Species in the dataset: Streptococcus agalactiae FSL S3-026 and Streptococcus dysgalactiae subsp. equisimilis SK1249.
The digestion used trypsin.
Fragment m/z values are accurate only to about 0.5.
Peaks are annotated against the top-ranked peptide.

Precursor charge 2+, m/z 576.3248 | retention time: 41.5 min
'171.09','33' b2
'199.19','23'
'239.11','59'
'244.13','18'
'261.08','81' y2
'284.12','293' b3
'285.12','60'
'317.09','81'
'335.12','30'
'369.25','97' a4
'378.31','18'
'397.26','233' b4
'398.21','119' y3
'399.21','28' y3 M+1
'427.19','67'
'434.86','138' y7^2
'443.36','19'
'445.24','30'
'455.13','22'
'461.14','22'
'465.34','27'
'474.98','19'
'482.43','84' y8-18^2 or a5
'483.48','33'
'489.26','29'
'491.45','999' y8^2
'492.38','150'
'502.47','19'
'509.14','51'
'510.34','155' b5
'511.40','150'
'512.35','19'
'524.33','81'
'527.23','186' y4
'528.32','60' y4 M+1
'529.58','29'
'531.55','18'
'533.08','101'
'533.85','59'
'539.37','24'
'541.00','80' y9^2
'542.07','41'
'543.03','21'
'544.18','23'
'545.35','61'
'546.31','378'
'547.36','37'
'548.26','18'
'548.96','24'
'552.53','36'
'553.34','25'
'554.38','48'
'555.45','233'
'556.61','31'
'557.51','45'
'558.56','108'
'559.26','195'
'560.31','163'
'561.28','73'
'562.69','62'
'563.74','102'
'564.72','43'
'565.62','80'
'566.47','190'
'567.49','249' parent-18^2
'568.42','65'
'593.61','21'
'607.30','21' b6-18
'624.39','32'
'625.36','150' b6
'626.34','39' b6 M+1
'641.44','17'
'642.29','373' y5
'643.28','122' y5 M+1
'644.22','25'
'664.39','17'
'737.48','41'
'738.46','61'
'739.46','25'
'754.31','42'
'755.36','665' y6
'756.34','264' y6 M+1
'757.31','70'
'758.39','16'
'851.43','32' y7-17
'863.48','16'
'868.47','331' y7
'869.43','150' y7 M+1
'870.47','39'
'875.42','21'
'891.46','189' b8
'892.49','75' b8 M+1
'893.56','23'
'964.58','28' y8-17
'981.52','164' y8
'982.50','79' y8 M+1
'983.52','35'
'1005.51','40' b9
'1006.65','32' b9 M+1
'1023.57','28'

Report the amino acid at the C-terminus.
Lysine (K).

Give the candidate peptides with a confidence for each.
* AVLILDEHNK	0.99

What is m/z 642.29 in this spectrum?
What appears at m/z 642.29 is y5, namely the last 5 residues (DEHNK), charge 1+.